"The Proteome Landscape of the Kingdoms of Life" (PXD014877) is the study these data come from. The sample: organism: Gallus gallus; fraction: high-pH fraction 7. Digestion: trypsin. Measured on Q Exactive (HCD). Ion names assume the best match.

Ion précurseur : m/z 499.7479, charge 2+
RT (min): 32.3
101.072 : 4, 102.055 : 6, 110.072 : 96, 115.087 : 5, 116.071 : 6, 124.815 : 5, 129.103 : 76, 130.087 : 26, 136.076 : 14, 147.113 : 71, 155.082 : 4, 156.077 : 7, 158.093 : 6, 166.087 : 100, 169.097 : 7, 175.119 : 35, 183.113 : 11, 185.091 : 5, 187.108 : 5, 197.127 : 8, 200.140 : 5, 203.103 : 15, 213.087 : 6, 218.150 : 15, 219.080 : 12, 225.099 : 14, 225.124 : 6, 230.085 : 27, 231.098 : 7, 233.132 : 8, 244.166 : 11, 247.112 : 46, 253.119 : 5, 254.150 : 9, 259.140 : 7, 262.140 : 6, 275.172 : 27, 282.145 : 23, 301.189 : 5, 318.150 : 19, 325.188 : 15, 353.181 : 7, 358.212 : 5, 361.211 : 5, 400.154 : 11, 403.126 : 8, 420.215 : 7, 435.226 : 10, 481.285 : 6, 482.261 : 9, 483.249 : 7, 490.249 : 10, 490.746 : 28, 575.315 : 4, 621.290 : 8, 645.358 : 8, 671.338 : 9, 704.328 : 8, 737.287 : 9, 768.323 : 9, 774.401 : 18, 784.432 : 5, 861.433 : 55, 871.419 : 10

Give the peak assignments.
175.119 (y(1)) | 645.358 (y(5)) | 774.401 (y(6)) | 861.433 (y(7)) | 225.099 (b(2)) | 158.093 (y(1)-NH3) | 490.746 (precursor-H2O^2) | 102.055 (imm E) | 110.072 (imm H)

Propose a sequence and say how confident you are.
HSEEELVR
Confidence in the match: very high

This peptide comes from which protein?
Nuclear mitotic apparatus protein 1 (NUMA1, A0A8V0XFM5, Gallus gallus), residues 779 to 786; number of other genes with the same peptide: 1.

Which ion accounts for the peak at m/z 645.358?
The annotation at m/z 645.358 is y(5), which stands for the last 5 residues (EELVR), charge 1+.